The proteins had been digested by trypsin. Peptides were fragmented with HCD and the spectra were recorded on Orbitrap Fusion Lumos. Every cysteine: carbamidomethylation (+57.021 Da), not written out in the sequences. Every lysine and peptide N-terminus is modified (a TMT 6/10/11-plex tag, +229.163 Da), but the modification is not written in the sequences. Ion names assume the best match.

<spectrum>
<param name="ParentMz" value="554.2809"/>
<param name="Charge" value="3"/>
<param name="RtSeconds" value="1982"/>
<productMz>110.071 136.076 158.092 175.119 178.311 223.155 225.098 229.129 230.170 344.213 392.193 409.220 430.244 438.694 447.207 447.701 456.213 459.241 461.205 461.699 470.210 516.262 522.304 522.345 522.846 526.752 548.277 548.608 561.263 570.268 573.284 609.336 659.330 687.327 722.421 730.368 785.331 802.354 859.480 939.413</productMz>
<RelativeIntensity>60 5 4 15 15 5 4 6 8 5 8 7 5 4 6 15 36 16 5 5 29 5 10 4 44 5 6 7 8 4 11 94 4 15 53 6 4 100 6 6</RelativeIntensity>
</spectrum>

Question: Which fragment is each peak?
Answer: y1 at 175.119; y3 at 409.220; y4 at 522.304; y5 at 609.336; y6 at 722.421; y7 at 859.480; y7(2+) at 430.244; b1 at 344.213; b2 at 459.241; b3 at 516.262; b4 at 573.284; b5 at 687.327; b6 at 802.354; b7 at 939.413; b7(2+) at 470.210; b8(2+) at 526.752; b9(2+) at 570.268; y1-NH3 at 158.092; y2-NH3 at 229.129; y3-NH3 at 392.193; b6-NH3 at 785.331; b7-H2O(2+) at 461.205; b7-NH3(2+) at 461.699; b9-H2O(2+) at 561.263; a5 at 659.330; parent-H2O(3+) at 548.277; parent-NH3(3+) at 548.608; imm(H) at 110.071; imm(Y) at 136.076; cleaved tag at 230.170

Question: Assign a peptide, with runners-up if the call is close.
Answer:
* NDGGNDHISLYAR - 99%

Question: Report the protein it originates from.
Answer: TRAF-like family protein (At5g26280, A0A1P8BA53), residues 121 to 133 (not unique: other genes encoding it, 3).

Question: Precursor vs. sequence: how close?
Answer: The m/z calculates to 554.2795, so the error is +2.5 ppm.

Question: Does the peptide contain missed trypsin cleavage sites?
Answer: Zero.

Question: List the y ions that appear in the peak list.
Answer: y1, y3, y4, y5, y6 and y7.